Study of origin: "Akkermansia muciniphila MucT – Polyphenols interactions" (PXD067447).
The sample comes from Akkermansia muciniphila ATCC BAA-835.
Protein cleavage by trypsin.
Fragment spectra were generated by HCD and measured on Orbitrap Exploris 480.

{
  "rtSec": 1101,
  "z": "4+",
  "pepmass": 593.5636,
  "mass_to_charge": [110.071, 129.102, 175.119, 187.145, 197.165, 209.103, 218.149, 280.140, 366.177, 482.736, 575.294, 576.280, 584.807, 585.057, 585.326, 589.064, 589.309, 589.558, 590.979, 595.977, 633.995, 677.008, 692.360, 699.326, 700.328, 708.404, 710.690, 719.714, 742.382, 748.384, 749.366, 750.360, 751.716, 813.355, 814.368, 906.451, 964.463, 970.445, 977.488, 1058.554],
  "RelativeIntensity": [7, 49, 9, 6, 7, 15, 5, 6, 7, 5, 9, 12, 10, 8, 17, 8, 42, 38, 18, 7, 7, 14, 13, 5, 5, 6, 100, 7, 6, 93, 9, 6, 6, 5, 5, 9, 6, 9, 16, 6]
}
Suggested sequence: KLTEEARAAQNAREEAEVTVR (probable)
PTMs: none
Molecular formula: C97H167N33O36
Calculated mass: 2370.2251 Da
Precursor mass error: +0.1 ppm
Cleavages seen: 6 of 20
Protein: Uncharacterized protein (Amuc_1473, B2UL22)
Taxon: Akkermansia muciniphila
Order not shown by the fragments: A6-V20
Matched peaks:
ion	m/z
y1	175.119
y16(3+)	590.979
y17(3+)	633.995
y18(3+)	677.008
y19(3+)	710.690
y20(3+)	748.384
parent-H2O(4+)	589.064
parent-NH3(4+)	589.309
parent-NH3(4+) M+1	589.558